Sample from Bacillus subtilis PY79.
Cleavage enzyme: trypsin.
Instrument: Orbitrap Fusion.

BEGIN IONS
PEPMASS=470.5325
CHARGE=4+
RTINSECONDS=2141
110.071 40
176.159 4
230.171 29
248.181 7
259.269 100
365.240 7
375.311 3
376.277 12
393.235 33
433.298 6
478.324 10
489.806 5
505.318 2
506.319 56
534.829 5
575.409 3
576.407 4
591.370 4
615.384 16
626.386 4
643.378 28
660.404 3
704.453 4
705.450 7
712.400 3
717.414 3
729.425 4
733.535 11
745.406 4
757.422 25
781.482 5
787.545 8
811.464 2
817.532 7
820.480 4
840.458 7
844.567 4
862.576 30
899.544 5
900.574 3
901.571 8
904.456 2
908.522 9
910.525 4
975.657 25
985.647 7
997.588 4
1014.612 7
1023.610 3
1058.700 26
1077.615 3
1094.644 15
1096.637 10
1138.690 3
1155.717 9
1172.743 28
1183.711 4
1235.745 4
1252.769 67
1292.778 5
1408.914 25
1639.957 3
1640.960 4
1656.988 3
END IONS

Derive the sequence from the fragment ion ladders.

Neutral mass 1878.101 Da (precursor m/z 470.5325, 4+).

y ladder from the C-terminus, baseline water + proton = 19.018:
y1 376.277: +357.259 = K(+229.16)
y2 733.535: +357.258 = K(+229.16)
y3 862.576: +129.041 = E
y4 975.657: +113.081 = L/I
Gap from the last y ion to MH+: 903.45 = an unresolved gap

b fragments, read from the N-terminus, starting with one proton (1.007):
b1 393.235: +392.228 = Y with the terminal +229.16
b2 506.319: +113.084 = L/I
b3 643.378: +137.059 = H
b4 757.422: +114.044 = N
b5 904.456: +147.034 = M(+15.99)

So the match is (+229.16)-YLHNM(+15.99)IEK(+229.16)K(+229.16), and its mass works out to 1878.101 Da. Telling L from I takes more than these masses.

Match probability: 0.99
What each peak is: [(376.28, "y1"), (733.54, "y2"), (862.58, "y3"), (975.66, "y4"), (393.24, "b1"), (506.32, "b2"), (643.38, "b3"), (757.42, "b4"), (904.46, "b5"), (844.57, "y3-H2O"), (1058.70, "y5-CH4SO"), (1172.74, "y6-CH4SO"), (840.46, "b5-CH4SO"), (365.24, "a1"), (478.32, "a2"), (615.38, "a3"), (729.43, "a4"), (110.07, "imm(H)"), (230.17, "cleaved tag")]